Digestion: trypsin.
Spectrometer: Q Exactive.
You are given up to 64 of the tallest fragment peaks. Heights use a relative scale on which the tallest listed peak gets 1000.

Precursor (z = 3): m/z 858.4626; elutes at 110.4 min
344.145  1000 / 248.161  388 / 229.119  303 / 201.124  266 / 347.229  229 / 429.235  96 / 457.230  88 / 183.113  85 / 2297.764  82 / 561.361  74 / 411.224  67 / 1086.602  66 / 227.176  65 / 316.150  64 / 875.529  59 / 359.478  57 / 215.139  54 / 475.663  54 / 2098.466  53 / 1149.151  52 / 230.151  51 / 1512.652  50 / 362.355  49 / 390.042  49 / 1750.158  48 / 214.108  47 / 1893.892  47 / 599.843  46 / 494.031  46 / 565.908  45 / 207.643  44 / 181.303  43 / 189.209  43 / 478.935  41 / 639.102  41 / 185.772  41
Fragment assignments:
248.16,y2+
347.23,y3+
561.36,y5+
1086.60,y10+
229.12,b2+
344.15,b3+
457.23,b4+
230.15,y2-H2O+
201.12,a2+
316.15,a3+
429.24,a4+
215.14,int TL
227.18,int LL
Assignment: IDDLLESFLGIRDPDLAETLVTK
Conf.: 0.90
Precursor mass error: +0.9 ppm; Observed mass: 2572.366 Da; Stretches of unproven order: I1-D2, L5-D13, P14-E18, T19-L20, T22-K23